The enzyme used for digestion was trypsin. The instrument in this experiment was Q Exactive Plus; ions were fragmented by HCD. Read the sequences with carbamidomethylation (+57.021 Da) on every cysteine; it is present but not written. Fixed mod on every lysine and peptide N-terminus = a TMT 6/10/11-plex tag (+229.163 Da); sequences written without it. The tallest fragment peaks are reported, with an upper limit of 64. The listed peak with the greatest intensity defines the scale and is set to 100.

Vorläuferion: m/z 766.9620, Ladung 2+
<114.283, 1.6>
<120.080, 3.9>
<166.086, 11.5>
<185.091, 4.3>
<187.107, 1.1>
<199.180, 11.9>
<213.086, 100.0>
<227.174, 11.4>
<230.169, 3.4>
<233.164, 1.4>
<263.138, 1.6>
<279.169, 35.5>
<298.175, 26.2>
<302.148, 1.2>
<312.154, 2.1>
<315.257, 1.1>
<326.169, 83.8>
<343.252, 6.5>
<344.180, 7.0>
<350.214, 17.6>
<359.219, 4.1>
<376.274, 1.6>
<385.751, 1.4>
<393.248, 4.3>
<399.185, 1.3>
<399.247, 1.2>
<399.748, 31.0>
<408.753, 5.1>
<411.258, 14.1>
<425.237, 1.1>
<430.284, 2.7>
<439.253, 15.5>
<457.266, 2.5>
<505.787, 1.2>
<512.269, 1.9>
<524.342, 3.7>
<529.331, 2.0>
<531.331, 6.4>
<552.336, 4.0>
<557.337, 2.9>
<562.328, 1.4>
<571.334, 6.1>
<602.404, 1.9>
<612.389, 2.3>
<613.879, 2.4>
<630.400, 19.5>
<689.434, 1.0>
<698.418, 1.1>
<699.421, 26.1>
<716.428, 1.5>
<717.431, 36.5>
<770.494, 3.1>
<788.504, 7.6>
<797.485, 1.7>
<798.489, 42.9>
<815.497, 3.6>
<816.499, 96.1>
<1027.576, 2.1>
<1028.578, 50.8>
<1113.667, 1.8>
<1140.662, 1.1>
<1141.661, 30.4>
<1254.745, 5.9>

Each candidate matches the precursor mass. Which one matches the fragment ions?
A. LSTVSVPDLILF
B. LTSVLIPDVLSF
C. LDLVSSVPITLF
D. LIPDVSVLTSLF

Result: A, LSTVSVPDLILF. Match counts for b and y ions: 11 for A, 4 for B, 5 for C and 4 for D.

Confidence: confident, 99%
Peak identities: immonium F at 120.080, y1 at 166.086, internal PD-28 at 185.091, internal VS at 187.107, internal LI-28 at 199.180, internal PD at 213.086, internal LI at 227.174, whole tag at 230.169, y2 at 279.169, internal VPD at 312.154, a1 at 315.257, internal PDL at 326.169, b1 at 343.252, internal SVPD at 399.185, internal VPDL at 425.237, b2 at 430.284, internal PDLI at 439.253, b3 at 531.331, internal PDLIL at 552.336, a4 at 602.404, b4-18 at 612.389, b4 at 630.400, a5 at 689.434, b5-18 at 699.421, b5 at 717.431, a6 at 788.504, b6-18 at 798.489, b6 at 816.499, b8 at 1028.578, a9 at 1113.667, b9 at 1141.661, b10 at 1254.745